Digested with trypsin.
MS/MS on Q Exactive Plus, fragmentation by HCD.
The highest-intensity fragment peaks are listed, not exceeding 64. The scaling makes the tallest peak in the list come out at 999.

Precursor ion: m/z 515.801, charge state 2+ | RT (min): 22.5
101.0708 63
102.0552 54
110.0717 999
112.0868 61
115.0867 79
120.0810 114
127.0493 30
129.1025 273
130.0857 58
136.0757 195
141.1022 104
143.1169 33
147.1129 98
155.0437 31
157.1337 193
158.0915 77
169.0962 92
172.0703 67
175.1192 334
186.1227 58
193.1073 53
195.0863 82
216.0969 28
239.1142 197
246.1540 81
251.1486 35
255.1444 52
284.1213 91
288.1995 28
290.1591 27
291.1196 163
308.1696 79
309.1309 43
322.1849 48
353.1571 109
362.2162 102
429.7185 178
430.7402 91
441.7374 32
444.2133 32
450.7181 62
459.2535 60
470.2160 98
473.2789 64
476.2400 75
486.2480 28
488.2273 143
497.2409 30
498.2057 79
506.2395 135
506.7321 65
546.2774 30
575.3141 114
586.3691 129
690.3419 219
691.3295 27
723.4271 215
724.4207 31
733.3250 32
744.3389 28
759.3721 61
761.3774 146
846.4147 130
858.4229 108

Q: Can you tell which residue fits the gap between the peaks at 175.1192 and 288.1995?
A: Measured gap 113.0803 versus residue mass 113.0841: a match to leucine or isoleucine (L/I).

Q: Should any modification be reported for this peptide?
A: Negative.

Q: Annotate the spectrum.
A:
101.0708: imm(Q)
110.0717: imm(H)
112.0868: imm(R-NH3)
143.1169: a2
158.0915: y1-NH3
175.1192: y1
288.1995: y2
290.1591: b3-H2O
308.1696: b3
362.2162: y6^2
430.7402: y7^2
459.2535: y8^2
473.2789: y4
586.3691: y5
723.4271: y6

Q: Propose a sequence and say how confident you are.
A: LGHHLQGLR 0.99

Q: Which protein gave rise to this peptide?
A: Vacuolar protein sorting-associated protein 51 homolog (VPS51, Q9UID3), residues 407 to 415.